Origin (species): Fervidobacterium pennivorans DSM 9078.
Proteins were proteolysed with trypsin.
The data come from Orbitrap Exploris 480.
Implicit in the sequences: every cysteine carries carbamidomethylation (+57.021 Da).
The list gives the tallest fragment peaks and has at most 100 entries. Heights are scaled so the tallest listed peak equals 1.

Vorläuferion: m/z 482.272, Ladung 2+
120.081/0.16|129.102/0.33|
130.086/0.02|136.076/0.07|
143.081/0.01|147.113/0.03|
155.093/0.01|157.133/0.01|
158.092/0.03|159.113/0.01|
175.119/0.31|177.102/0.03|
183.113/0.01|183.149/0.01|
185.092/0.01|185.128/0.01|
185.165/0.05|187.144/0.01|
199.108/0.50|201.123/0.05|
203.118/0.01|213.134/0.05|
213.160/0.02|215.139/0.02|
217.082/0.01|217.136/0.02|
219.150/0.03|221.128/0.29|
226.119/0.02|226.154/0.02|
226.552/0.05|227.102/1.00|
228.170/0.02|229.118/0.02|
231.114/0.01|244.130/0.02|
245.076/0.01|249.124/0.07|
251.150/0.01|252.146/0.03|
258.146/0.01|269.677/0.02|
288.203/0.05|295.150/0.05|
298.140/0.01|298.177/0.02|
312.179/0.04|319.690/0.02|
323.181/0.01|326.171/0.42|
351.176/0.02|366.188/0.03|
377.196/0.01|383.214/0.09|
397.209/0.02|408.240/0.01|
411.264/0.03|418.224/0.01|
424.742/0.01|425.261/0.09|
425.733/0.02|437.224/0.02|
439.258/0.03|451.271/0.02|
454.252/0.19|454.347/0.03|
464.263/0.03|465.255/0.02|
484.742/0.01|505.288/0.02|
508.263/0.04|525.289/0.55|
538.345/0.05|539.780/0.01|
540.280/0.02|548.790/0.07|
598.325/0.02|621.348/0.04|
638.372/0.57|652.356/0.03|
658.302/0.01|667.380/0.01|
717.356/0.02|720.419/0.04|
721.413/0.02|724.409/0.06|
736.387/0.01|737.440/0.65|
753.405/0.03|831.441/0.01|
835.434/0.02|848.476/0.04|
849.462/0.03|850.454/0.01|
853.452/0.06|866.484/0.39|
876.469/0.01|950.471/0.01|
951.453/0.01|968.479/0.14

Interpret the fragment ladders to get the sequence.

Precursor record: m/z 482.272 | charge 2+ | neutral mass 962.529 Da.

In the y series, reading runs from the C-terminus and begins at water plus a proton (19.018):
y1 175.119: +156.101 = R
y2 312.179: +137.060 = H
y3 383.214: +71.035 = A
y4 454.252: +71.038 = A
y5 525.289: +71.037 = A
y6 638.372: +113.083 = L/I
y7 737.440: +99.068 = V
y8 866.484: +129.044 = E
What remains between the final y ion and the whole peptide (MH+)? 97.05 = P

b series | from N-terminus | start H+ (1.007):
b2 227.102: +226.095 = a gap that fits E + P (order open)
b3 326.171: +99.069 = V
b4 439.258: +113.087 = L/I

The peptide comes out as PEVIAAAHR, calculated mass 962.530 Da. Telling L from I takes more than these masses.

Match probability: 99%
Ions assigned: 175.12 is y1; 312.18 is y2; 383.21 is y3; 454.25 is y4; 525.29 is y5; 638.37 is y6; 319.69 is y6^2; 737.44 is y7; 866.48 is y8; 227.10 is b2; 326.17 is b3; 439.26 is b4; 158.09 is y1-17; 295.15 is y2-17; 366.19 is y3-17; 437.22 is y4-17; 508.26 is y5-17; 621.35 is y6-17; 720.42 is y7-17; 848.48 is y8-18; 849.46 is y8-17; 424.74 is y8-18^2; 199.11 is a2; 298.18 is a3; 143.08 is internal AA; 157.13 is internal IA-28; 185.13 is internal IA; 185.17 is internal VI-28; 201.12 is internal EV-28; 213.16 is internal VI; 229.12 is internal EV; 351.18 is internal AAAH